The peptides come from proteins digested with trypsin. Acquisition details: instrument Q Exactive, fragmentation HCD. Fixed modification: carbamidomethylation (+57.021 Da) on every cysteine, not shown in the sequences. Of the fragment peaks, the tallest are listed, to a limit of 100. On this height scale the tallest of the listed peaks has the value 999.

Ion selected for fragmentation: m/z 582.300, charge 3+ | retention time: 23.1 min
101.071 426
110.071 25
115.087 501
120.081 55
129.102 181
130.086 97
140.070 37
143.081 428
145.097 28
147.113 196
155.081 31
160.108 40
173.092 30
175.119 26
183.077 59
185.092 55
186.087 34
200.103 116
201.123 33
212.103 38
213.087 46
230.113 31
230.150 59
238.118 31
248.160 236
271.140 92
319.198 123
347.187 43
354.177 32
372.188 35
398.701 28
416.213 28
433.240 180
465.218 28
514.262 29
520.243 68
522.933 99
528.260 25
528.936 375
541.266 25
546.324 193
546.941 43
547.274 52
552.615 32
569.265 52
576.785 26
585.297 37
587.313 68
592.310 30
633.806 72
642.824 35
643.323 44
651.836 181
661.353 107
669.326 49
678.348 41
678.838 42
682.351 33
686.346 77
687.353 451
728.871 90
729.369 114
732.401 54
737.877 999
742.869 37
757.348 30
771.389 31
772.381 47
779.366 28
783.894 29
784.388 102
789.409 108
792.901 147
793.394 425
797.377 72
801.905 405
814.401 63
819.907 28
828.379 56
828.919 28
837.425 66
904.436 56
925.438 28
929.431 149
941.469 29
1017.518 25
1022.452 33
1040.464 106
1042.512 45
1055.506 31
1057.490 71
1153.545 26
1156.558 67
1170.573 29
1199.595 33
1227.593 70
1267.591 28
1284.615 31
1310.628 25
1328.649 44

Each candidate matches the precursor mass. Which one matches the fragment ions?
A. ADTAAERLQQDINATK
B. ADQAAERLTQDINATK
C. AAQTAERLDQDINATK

AAQTAERLDQDINATK, candidate C. The b and y ion matches total 8 for A, 8 for B and 18 for C.

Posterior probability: 99%
Peak identities: 147.11 (y1); 248.16 (y2); 319.20 (y3); 433.24 (y4); 546.32 (y5); 661.35 (y6); 789.41 (y7); 904.44 (y8); 1017.52 (y9); 587.31 (y10 2+); 651.84 (y11 2+); 687.35 (y12 2+); 737.88 (y13 2+); 801.91 (y14 2+); 837.43 (y15 2+); 143.08 (b2); 271.14 (b3); 372.19 (b4); 129.10 (y1-H2O); 130.09 (y1-NH3); 230.15 (y2-H2O); 416.21 (y4-NH3); 772.38 (y7-NH3); 642.82 (y11-H2O 2+); 643.32 (y11-NH3 2+); 678.35 (y12-H2O 2+); 678.84 (y12-NH3 2+); 728.87 (y13-H2O 2+); 729.37 (y13-NH3 2+); 792.90 (y14-H2O 2+); 793.39 (y14-NH3 2+); 828.92 (y15-NH3 2+); 354.18 (b4-H2O); 115.09 (a2); 145.10 (internal TA-CO); 155.08 (internal TA-H2O); 173.09 (internal TA); 186.09 (internal NA); 200.10 (internal AQ); 212.10 (internal QT-H2O); 230.11 (internal QT); 514.26 (internal ERLD); 101.07 (imm. Q)